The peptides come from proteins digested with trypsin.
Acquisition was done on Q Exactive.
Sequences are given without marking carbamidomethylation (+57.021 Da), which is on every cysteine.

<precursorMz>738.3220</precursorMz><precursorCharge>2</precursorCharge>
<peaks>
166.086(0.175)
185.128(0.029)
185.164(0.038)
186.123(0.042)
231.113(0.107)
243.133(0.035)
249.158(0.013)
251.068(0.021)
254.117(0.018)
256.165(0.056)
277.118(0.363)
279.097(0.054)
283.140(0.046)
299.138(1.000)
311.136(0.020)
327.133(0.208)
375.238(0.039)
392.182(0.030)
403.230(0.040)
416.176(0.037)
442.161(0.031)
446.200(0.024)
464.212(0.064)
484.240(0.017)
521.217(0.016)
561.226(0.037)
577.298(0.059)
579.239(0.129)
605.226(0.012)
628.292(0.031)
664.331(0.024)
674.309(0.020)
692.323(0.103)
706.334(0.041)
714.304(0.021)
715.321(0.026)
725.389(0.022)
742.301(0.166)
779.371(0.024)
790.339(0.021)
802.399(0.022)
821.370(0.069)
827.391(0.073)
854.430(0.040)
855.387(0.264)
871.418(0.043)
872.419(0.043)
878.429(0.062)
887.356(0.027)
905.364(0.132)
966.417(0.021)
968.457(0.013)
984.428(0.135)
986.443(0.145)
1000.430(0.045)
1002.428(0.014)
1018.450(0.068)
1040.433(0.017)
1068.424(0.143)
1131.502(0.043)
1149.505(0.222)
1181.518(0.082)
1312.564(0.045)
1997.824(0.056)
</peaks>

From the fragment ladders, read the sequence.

Precursor at m/z 738.3220 and 2+, hence neutral mass 1474.629 Da.

y series | from C-terminus | start H2O + H+ (19.018):
y1 166.086: +147.068 = F
y? 871.418: +705.332 = an unassigned stretch
y? 986.443: +115.025 = D
y? 1149.505: +163.062 = Y
y? 1312.564: +163.059 = Y
From the end of the y ladder to the whole peptide (MH+): 163.07 = Y

The b series goes from the N-terminus, and its starting value is a proton (1.007):
b2 327.133: +326.126 = tentatively Y + Y
b4 605.226: +278.093 = maybe D + Y, or F + M, or M + M(+15.99); order not shown
b6 790.339: +185.113 = maybe G + K; order not shown
b7 905.364: +115.025 = D
b8 1068.424: +163.060 = Y
b9 1181.518: +113.094 = L/I
Interval from the last b ion to the full peptide (MH+ less H2O): 276.11 = maybe E + F; order not shown

The complement of y 166.086 lies 129.04 from b 1181.518: E

Together the steps give YYYD[gap 185.113]DYLEF, with each open stretch written as its mass. Mass does not tell L from I, so L stands for either.

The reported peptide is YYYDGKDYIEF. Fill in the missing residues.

Gap 185.113 -> GK (185.116)
Peptide mass: 1474.629 Da (calculated).

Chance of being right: 0.99
Peaks accounted for: 166.086 [y1+], 186.123 [int GK], 243.133 [int IE], 277.118 [y2-H2O+], 279.097 [int YD], 299.138 [a2+], 327.133 [b2+], 392.182 [int DYI], 416.176 [int DGKD], 442.161 [int YYD], 464.212 [int YDGK], 605.226 [b4+], 790.339 [b6+], 871.418 [y7+], 872.419 [y7+ 13C], 887.356 [b7-H2O+], 905.364 [b7+], 986.443 [y8+], 1040.433 [a8+], 1068.424 [b8+], 1131.502 [y9-H2O+], 1149.505 [y9+], 1181.518 [b9+], 1312.564 [y10+]